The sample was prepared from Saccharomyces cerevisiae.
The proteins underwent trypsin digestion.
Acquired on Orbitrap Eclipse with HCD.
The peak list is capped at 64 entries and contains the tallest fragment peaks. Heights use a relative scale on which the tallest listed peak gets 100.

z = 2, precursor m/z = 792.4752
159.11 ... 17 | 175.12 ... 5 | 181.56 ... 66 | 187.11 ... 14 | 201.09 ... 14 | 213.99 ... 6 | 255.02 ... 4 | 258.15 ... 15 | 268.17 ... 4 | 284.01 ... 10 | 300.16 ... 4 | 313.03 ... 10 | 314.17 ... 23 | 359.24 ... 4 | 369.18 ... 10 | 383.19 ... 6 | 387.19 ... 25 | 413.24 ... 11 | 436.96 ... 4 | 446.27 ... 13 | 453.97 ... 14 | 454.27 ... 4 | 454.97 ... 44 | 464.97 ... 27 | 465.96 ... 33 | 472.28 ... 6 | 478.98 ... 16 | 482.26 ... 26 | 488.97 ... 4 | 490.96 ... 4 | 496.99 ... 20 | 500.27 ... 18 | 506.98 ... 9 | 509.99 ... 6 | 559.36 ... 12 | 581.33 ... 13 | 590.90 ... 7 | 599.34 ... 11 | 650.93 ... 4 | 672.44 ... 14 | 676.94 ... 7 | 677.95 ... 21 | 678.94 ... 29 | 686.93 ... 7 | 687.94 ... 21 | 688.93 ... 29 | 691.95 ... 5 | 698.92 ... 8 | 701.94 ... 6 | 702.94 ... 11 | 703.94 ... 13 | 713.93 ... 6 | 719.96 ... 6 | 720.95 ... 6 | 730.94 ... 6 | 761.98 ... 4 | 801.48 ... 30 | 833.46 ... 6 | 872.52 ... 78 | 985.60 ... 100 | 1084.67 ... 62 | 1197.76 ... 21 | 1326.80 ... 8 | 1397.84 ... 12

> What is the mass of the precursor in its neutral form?
With 1.00728 as the proton mass, (m/z − 1.00728) × 2 = 1582.936 Da.

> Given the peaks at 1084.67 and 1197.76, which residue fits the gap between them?
The separation is 113.09, consistent with leucine or isoleucine (L/I) at residue mass 113.08.

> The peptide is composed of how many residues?
Number of residues: 15.

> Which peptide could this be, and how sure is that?
SVAELVIAEIISLAR (confidence 99%)

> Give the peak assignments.
a2 at 159.11, y1 at 175.12, b2 at 187.11, internal AE at 201.09, b3 at 258.15, internal VAE at 300.16, internal AEL at 314.17, y3 at 359.24, b4-H2O at 369.18, b4 at 387.19, internal VAEL at 413.24, y4 at 446.27, a5 at 472.28, b5-H2O at 482.26, b5 at 500.27, y5 at 559.36, b6-H2O at 581.33, b6 at 599.34, y6 at 672.44, y7 at 801.48, y8 at 872.52, y9 at 985.60, y10 at 1084.67, y11 at 1197.76, y12 at 1326.80, y13 at 1397.84

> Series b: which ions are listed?
b2, b3, b4, b5 and b6.